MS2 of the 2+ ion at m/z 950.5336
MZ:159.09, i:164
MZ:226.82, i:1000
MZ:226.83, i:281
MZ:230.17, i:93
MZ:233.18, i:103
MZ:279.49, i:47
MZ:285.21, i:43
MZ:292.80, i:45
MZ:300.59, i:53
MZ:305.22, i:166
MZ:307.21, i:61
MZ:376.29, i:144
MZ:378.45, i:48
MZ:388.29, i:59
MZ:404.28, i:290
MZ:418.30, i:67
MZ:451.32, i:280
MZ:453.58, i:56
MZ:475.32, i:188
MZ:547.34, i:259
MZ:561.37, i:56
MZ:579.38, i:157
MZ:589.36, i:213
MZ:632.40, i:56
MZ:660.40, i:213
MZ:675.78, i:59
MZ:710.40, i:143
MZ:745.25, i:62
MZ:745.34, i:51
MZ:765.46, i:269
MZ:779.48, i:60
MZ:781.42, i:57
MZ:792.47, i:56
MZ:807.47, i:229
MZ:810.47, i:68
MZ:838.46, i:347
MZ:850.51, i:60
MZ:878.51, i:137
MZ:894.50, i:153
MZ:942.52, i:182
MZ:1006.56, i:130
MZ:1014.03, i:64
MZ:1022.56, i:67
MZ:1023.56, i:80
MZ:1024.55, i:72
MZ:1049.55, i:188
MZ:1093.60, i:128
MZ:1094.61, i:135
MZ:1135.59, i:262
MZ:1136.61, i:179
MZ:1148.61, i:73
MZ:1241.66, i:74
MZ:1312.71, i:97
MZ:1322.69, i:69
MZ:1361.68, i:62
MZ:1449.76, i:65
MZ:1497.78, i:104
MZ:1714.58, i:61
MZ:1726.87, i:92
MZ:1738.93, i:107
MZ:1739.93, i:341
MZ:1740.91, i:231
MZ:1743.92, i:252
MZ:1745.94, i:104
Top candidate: (tmtpro)-VANAFAQEWQK(tmtpro) [confident]
Mods: a TMTpro tag on the N-terminus and a TMTpro tag on K11; Precursor mass error: +1.4 ppm; Matched intensity: 38%; Cleavages seen: 10 of 10; Order taken from the database: none
Fragment assignments:
mz,ion
159.09,imm W
305.22,tag ion
376.29,a1
404.28,b1
451.32,y1
475.32,b2
561.37,a3
579.38,y2
589.36,b3
632.40,a4
660.40,b4
765.46,y3
779.48,a5
807.47,b5
850.51,a6
878.51,b6
894.50,y4
1006.56,b7
1022.56,y5
1023.56,y5 isotope
1093.60,y6
1094.61,y6 isotope
1449.76,b10

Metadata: The protease here was trypsin. Instrument = Orbitrap Fusion Lumos.